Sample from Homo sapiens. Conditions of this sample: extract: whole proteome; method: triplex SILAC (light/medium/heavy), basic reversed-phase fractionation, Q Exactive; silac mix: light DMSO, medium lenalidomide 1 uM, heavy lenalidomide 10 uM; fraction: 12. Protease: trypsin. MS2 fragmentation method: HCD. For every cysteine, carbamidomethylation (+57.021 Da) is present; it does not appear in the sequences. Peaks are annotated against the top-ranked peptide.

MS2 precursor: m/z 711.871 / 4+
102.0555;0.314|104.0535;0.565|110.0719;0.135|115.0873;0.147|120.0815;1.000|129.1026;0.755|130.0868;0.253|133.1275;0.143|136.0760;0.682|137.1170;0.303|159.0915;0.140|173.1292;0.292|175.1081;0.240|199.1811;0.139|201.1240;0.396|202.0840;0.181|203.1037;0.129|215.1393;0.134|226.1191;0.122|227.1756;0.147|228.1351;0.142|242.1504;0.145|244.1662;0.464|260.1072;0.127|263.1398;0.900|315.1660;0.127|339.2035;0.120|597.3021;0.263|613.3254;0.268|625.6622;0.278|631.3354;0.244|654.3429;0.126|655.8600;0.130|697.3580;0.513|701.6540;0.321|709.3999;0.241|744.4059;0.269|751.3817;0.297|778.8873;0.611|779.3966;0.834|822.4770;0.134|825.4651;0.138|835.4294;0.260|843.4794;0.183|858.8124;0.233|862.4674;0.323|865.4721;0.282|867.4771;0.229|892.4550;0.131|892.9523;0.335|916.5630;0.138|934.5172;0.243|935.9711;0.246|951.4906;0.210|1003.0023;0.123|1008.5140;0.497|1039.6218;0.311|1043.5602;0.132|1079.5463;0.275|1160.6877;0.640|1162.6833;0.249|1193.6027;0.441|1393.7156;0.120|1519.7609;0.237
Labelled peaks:
* 751.3817 = y6
* 951.4906 = y8 +SL
* 1008.5140 = y9 +G
* 1079.5463 = y10 +A
* 1193.6027 = y11 +N
* 597.3021 = y11(2+)
* 1393.7156 = y13 +SL
* 697.3580 = y13(2+)
* 778.8873 = y14(2+) +Y
* 835.4294 = y15(2+) +L
* 892.4550 = y16(2+) +N
* 935.9711 = y17(2+) +S
* 203.1037 = b2 +TT
* 631.3354 = b6
* 744.4059 = b7 +L
* 843.4794 = b8 +V
* 613.3254 = b6-H2O
* 825.4651 = b8-H2O
* 1043.5602 = b10-H2O
* 175.1081 = a2
* 315.1660 = internal SNL
* 102.0555 = imm E
* 104.0535 = imm M
* 136.0760 = imm Y
Interpretation: TTSDLLLVMSNLYSLNAGSLTMSEKR (very high)
Molecular formula: C121H206N32O42S2
Explained intensity: 38%
Bond coverage: 14 of 25
Source protein: UTP--glucose-1-phosphate uridylyltransferase (UGP2, Q16851)
Position in protein: 397-422
Order not shown by the fragments: S3-L6, S14-L15, S19-L20, T21-R26